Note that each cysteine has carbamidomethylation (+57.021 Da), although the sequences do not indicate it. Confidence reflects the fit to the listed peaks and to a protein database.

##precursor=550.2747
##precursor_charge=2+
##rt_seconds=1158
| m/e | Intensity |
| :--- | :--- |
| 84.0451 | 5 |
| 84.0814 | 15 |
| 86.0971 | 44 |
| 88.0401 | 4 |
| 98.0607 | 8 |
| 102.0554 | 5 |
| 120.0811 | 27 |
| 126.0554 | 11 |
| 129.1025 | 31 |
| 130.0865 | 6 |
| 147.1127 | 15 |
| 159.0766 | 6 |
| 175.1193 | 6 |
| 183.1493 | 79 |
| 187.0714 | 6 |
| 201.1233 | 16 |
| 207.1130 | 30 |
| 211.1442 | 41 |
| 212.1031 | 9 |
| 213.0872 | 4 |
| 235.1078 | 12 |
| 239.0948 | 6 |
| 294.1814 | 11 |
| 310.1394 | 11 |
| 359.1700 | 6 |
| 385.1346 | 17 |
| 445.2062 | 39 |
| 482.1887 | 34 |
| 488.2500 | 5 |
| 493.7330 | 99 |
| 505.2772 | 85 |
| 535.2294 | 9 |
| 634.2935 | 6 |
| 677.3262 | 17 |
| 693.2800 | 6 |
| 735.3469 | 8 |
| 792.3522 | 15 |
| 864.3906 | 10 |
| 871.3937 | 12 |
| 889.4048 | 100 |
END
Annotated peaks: [(147.1127, "y1 +K"), (294.1814, "y2 +F"), (505.2772, "y4 +PN"), (677.3262, "y6 +GD"), (792.3522, "y7 +N(deam)"), (889.4048, "y8 +P"), (445.2062, "y8^2+"), (493.7330, "y9^2+ +P"), (211.1442, "b2 +LP"), (129.1025, "y1-H2O"), (130.0865, "y1-NH3"), (488.2500, "y4-NH3"), (871.3937, "y8-H2O"), (183.1493, "a2"), (212.1031, "int(PN)"), (213.0872, "int(PN(deam))"), (310.1394, "int(PPN(deam))"), (359.1700, "int(PNF)"), (385.1346, "int(PN(deam)GD)"), (482.1887, "int(PPN(deam)GD)"), (84.0814, "Imm-K-NH3"), (86.0971, "Imm-L/I"), (88.0401, "Imm-D"), (120.0811, "Imm-F")]
Assignment: LPPN(deam)GDPNFK - secure
Formula: C50H74N12O16
Monoisotopic mass: 1098.5346 Da
Matched intensity: 83%
Bond coverage: 7 of 9
Protein: Far upstream element-binding protein 2 (KHSRP, Q92945)
Protein positions: 464-473
Organism: Homo sapiens
Observed mass: 1098.535 Da

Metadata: organism=Homo sapiens. Recorded for this sample: run type: fraction series; strain: Hep3B; material: cells; health: hepatocellular carcinoma; method: Q Exactive, data-dependent LC-MS/MS; fraction: fraction 19. The peptide ions were fragmented by HCD.